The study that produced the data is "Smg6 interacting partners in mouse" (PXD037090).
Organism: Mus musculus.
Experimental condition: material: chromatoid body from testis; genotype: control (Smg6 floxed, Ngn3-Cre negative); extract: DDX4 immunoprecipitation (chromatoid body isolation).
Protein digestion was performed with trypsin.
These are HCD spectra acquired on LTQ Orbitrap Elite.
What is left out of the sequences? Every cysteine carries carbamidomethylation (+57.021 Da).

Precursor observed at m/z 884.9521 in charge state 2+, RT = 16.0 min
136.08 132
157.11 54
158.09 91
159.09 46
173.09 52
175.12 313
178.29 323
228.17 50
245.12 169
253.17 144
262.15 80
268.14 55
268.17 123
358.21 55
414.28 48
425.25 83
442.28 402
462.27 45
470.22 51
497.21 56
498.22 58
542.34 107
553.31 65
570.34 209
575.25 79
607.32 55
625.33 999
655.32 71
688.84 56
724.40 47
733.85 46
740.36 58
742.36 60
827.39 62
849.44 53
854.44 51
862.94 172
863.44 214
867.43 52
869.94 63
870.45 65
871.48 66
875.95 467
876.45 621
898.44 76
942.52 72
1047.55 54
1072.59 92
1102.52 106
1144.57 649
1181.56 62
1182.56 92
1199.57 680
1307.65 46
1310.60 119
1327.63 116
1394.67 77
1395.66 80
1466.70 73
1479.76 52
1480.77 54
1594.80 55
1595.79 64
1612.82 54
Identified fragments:
175.12 y1 +R
262.15 y2 +S
462.27 y4 +SI
625.33 y5 +Y
740.36 y6 +D
827.39 y7 +S
898.44 y8 +A
1102.52 y10 +GF
1199.57 y11 +P
1327.63 y12 +Q
742.36 y13 2+ +R
849.44 y15 2+ +TL
173.09 b2 +AT
442.28 b4 +LR
570.34 b5 +Q
724.40 b7 +PG
871.48 b8 +F
942.52 b9 +A
1144.57 b11 +SD
1307.65 b12 +Y
1394.67 b13 +S
1594.80 b15 +IS
157.11 y1-H2O
158.09 y1-NH3
245.12 y2-NH3
358.21 y3-NH3
607.32 y5-H2O
1181.56 y11-H2O
1310.60 y12-NH3
655.32 y12-H2O 2+
1466.70 y13-NH3
733.85 y13-NH3 2+
268.17 b3-H2O
425.25 b4-NH3
553.31 b5-NH3
854.44 b8-NH3
688.84 b13-H2O 2+
414.28 a4
542.34 a5
875.95 prec-H2O 2+
876.45 prec-NH3 2+
575.25 internal PGFASD
136.08 imm. Y
1395.66 b13 isotope
1595.79 b15 isotope
Putative IDs:
- ATLRQPGFASDYSISR [99%]
PTMs: none
Chemical formula: C77H121N23O25
Monoisotopic mass: 1767.8904 Da
Backbone bonds with an ion: 15 of 15
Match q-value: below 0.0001
From protein: Tudor domain-containing protein 7 (Tdrd7, Q8K1H1)